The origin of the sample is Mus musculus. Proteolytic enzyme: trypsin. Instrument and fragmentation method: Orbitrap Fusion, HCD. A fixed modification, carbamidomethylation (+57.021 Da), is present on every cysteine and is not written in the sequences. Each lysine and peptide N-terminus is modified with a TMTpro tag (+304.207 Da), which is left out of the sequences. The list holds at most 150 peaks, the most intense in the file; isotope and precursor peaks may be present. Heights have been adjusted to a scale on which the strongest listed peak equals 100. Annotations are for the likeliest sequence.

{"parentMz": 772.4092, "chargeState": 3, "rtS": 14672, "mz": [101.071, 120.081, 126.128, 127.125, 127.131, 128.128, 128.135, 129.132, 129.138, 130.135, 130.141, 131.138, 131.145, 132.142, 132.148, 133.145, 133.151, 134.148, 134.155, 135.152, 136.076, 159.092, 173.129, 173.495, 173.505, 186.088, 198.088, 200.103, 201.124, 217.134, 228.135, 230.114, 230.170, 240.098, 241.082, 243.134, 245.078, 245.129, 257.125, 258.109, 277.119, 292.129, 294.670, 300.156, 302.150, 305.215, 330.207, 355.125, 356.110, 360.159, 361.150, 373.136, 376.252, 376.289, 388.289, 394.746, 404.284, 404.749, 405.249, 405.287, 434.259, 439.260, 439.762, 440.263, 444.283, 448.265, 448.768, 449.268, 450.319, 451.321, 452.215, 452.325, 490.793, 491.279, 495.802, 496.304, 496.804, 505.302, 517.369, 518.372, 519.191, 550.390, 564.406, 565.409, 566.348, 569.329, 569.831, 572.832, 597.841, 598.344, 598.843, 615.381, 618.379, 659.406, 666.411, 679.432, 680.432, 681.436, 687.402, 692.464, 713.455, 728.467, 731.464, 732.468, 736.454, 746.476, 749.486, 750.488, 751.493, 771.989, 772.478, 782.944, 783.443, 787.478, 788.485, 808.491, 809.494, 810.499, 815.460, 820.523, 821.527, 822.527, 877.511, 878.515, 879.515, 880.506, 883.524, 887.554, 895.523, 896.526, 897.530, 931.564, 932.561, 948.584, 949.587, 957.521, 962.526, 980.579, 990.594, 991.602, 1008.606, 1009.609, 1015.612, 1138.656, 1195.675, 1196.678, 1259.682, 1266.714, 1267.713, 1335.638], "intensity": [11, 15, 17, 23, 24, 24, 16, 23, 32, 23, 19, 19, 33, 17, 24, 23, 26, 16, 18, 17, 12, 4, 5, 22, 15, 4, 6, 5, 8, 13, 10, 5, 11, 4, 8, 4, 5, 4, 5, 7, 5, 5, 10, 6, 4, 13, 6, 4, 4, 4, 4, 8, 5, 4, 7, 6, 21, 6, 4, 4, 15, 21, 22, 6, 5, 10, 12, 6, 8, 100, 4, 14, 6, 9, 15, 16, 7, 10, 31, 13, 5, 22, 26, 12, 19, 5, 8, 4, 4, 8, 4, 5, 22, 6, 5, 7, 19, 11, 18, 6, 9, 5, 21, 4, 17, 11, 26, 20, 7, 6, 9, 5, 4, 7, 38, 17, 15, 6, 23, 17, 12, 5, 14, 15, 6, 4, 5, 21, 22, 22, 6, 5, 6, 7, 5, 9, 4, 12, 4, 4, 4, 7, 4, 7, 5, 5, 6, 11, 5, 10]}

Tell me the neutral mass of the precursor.
The expression (m/z − 1.00728) × 3 evaluates to 2314.206 Da.

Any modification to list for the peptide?
No modification to report.

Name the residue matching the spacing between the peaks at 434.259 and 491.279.
With a residue mass of 57.021, glycine (G) matches the gap of 57.020.

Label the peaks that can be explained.
y1 +K (451.321), y2 +D (566.348), y3 +L (679.432), y4 +G (736.454), y5 +F (883.524), y6 +P (980.579), y6 2+ (490.793), b1 +E (434.259), b2 +G (491.279), b4 +PV (687.402), b5 +Q (815.460), b6 +F (962.526), b9 +EED (1335.638), a4 (659.406), internal-PFG (302.150), internal-DPF (360.159), imm Q (101.071), imm F (120.081), tag ion (305.215), reporter ion (126.128), reporter ion (127.125), reporter ion (127.131), reporter ion (128.128), reporter ion (128.135), reporter ion (129.132), reporter ion (129.138), reporter ion (130.135), reporter ion (130.141), reporter ion (131.138), reporter ion (131.145), reporter ion (132.142), reporter ion (132.148), reporter ion (133.145), reporter ion (133.151), reporter ion (134.148), reporter ion (134.155), reporter ion (135.152), y1 isotope (452.325)

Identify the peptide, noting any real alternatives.
1) EGPVQFEEDPFGLDK	near certain

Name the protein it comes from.
SNW domain-containing protein 1 (Snw1, Q9CSN1), residues 489 to 503.